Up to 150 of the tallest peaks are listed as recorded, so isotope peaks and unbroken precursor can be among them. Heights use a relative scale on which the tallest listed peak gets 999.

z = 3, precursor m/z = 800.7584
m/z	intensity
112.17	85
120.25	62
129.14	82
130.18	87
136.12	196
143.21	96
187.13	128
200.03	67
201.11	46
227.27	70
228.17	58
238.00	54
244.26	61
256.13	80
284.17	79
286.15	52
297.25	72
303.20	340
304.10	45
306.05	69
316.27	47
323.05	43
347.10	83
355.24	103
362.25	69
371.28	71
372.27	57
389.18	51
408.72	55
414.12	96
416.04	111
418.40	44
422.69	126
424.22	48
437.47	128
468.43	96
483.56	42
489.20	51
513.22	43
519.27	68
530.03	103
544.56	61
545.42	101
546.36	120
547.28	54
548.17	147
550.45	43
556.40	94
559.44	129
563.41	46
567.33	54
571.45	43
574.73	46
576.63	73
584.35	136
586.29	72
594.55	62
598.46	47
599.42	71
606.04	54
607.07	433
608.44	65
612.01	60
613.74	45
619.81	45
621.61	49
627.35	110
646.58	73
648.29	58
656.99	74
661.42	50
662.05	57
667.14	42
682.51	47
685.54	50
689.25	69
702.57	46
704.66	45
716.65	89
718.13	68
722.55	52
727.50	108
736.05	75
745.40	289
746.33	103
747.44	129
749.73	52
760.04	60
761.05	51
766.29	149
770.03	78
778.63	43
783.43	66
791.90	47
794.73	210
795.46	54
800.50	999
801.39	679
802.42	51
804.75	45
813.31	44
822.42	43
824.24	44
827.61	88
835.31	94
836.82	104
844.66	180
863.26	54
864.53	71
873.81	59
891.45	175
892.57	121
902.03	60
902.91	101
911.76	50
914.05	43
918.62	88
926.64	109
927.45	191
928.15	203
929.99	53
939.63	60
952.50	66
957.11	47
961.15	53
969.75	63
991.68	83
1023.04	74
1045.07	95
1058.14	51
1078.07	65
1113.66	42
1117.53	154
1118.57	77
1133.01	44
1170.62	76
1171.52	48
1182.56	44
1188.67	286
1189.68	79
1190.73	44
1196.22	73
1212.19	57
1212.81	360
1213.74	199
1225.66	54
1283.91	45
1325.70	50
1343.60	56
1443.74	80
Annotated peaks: 303.20 -> y2, 745.40 -> y6, 844.66 -> y7, 1212.81 -> y11, 607.07 -> y11^2, 827.61 -> y16^2, 513.22 -> b4, 584.35 -> b5, 747.44 -> b6, 891.45 -> b8, 1117.53 -> b10, 559.44 -> b10^2, 1188.67 -> b11, 1443.74 -> b14, 722.55 -> b14^2, 939.63 -> y8-H2O, 567.33 -> b5-NH3, 129.14 -> a1, 422.69 -> y7^2 or y12-H2O^3, 794.73 -> precursor-H2O^3, 136.12 -> Imm-Y, 746.33 -> y6+i, 892.57 -> b8+i, 1118.57 -> b10+i, 1189.68 -> b11+i, 1213.74 -> y11+i
Assignment: RQEVAYSGPEAPGTIVVDIDKR [confident]
Modifications: none; Monoisotopic mass: 2399.2445 Da

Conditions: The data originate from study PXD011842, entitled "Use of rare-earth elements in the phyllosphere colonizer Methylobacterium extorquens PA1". The sample was taken from Methylorubrum extorquens PA1. Recorded for this sample: strain: PA1; material: bacterial cells. For digestion, trypsin was used. Run on Orbitrap Fusion, fragmented with HCD. Fragment masses are of low resolution, good to about 0.5 m/z.